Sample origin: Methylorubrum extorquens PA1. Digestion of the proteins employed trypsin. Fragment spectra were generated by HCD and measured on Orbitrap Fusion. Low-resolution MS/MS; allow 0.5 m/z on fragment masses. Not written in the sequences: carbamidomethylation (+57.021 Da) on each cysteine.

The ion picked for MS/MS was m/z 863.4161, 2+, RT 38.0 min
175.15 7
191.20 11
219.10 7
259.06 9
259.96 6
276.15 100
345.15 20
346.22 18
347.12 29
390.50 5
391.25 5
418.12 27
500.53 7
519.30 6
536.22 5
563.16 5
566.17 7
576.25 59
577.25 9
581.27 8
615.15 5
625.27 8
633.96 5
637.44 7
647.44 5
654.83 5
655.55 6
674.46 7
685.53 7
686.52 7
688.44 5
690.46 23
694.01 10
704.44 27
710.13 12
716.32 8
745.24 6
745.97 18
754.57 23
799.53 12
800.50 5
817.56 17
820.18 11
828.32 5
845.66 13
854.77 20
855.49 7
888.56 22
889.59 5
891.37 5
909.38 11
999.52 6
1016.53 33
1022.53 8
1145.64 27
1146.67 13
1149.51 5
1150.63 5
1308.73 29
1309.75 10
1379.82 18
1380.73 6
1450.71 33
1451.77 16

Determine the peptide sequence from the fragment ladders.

At charge 2+, a precursor m/z of 863.4161 gives a neutral mass of 1724.818 Da.

y series from the C-terminal end, starting value H2O + H+ (19.018):
y1 175.15: +156.13 = R
y2 276.15: +101.00 = T
y3 391.25: +115.10 = D
y4 519.30: +128.05 = K/Q
y5 576.25: +56.95 = G
y6 704.44: +128.19 = K/Q
y7 817.56: +113.12 = L/I
y8 888.56: +71.00 = A
y9 1016.53: +127.97 = K/Q
y10 1145.64: +129.11 = E
y11 1308.73: +163.09 = Y
y12 1379.82: +71.09 = A
Last y ion to MH+: 346.00 = tentatively C(+57.02) + W, order unknown

b-ion series, N-terminus onward, starting at 1.007 (a proton):
b2 219.10: +218.09 = tentatively A + F, or A + M(+15.99), or M + S, order unknown
b3 347.12: +128.02 = K/Q
b4 418.12: +71.00 = A
b5 581.27: +163.15 = Y
b? 909.38: +328.11 = residues not identified by this step
b? 1022.53: +113.15 = L/I
b? 1450.71: +428.18 = residues not identified by this step
From the end of the b ladder to the whole peptide (MH+, less water): 257.10 = tentatively A + W, or C(+57.02) + P, or E + K/Q, or R + T, order unknown

Putting the steps together: <218.09>(K/Q)AYE(K/Q)AL(K/Q)G(K/Q)DTR. This is not a full sequence. Leu and Ile weigh the same, so both are written L.

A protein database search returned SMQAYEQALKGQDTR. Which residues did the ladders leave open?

Gap 218.09 -> SM (218.073)
Its calculated mass is 1724.815 Da, and the precursor gives 1724.818.

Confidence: very strong, 99%
Fragment assignments: y1 at 175.15, a2 at 191.20, b2 at 219.10, y2 at 276.15, b3 at 347.12, y3 at 391.25, b4 at 418.12, y4 at 519.30, b5-H2O at 563.16, y5 at 576.25, y5+i at 577.25, b5 at 581.27, y11^2 at 654.83, y12^2 at 690.46, y6 at 704.44, y13^2 at 754.57, y7-H2O at 799.53, y7 at 817.56, y14^2 at 820.18, prec-H2O^2 at 854.77, y8 at 888.56, y8+i at 889.59, b8-H2O at 891.37, b8 at 909.38, y9-NH3 at 999.52, y9 at 1016.53, b9 at 1022.53, y10 at 1145.64, y10+i at 1146.67, y11 at 1308.73, y11+i at 1309.75, y12 at 1379.82, y12+i at 1380.73, b13 at 1450.71, b13+i at 1451.77